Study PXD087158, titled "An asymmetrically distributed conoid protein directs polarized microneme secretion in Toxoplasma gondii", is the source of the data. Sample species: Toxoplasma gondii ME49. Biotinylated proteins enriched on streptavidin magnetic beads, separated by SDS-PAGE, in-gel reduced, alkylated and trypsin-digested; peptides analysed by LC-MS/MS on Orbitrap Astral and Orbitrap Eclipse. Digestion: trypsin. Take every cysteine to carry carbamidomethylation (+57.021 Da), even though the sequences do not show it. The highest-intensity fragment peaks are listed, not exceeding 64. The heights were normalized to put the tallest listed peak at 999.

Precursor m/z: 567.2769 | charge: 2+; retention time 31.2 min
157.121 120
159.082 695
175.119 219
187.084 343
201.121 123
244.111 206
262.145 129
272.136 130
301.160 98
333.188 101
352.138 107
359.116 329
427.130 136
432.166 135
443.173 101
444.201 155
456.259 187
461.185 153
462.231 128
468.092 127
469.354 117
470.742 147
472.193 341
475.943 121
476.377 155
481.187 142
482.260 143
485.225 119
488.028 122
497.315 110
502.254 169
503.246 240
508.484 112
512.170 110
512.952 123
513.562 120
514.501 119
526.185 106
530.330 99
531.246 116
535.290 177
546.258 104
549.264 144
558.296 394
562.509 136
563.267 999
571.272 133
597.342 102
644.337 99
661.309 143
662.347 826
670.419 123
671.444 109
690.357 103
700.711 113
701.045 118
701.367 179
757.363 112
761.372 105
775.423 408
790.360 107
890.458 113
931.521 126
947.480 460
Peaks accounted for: 175.119 y1 +R, 333.188 y3 +AS, 462.231 y4 +E, 662.347 y6 +VT, 890.458 y8 +DL, 947.480 y9 +G, 359.116 b4, 571.272 b6 +LV, 644.337 y6-H2O
Putative peptide: DAGDLVTEASR - secure
Chemical formula: C45H76N14O20
Calculated mass: 1132.5360 Da
Error: +2.8 ppm
Intensity explained: 20%
Backbone bonds with an ion: 8 of 10
Protein match: AP2 domain transcription factor AP2VIII-6 (AP2VIII6, S8GIY9)
Residues: 1515-1525
Order not shown by the fragments: D1-A2, A9-S10